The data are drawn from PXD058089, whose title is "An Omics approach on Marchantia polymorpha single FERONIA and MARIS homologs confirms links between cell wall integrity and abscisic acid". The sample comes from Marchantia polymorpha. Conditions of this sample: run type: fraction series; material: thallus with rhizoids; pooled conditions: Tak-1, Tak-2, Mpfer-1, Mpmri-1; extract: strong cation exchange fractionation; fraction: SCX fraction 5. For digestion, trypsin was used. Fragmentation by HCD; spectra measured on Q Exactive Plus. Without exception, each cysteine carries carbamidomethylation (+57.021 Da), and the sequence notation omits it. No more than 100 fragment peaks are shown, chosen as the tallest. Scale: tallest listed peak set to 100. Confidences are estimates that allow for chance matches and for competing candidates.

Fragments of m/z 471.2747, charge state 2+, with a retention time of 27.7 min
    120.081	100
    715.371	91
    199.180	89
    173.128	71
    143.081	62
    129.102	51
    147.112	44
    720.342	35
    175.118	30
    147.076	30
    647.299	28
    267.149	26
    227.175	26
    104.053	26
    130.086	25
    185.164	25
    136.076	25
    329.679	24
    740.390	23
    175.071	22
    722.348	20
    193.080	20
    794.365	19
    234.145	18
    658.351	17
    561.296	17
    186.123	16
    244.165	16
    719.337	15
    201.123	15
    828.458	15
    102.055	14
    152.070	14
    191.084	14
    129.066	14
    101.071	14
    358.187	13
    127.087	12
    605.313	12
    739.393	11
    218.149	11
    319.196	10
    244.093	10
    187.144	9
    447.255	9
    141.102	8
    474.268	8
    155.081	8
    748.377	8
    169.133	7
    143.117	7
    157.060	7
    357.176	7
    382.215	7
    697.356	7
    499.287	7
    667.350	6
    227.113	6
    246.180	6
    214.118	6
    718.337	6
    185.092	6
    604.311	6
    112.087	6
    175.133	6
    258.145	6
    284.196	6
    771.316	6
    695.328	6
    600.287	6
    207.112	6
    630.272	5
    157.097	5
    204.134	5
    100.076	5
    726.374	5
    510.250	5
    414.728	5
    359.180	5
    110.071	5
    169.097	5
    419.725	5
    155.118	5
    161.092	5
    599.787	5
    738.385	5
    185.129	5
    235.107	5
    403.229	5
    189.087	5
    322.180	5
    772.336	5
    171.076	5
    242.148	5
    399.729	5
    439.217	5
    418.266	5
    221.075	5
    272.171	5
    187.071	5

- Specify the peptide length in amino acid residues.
  Length: 10 residues.

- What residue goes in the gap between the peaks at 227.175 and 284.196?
  Between the peaks lies a gap of 57.021, matching glycine (G), for which the residue mass is 57.021.

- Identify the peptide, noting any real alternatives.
  LLGPNGATAK
Confidence: 99%

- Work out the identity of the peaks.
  {"y(1)": 147.112, "y(2)": 218.149, "y(3)": 319.196, "y(5)": 447.255, "y(6)": 561.296, "y(7)": 658.351, "y(7)²⁺": 329.679, "y(8)": 715.371, "y(8)²⁺": 358.187, "y(9)": 828.458, "y(9)²⁺": 414.728, "b(2)": 227.175, "b(3)": 284.196, "y(1)-H2O": 129.102, "y(1)-NH3": 130.086, "y(2)-NH3": 201.123, "y(8)-H2O": 697.356, "a(2)": 199.180}

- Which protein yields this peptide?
  KRR-R motif-containing protein 1 (AXG93_4689s1300, A0A176WM02), residues 171 to 180.

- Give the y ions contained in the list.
  y1, y2, y3, y5, y6, y7, y8 and y9.

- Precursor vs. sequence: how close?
  Expected m/z 471.2744; deviation +0.7 ppm.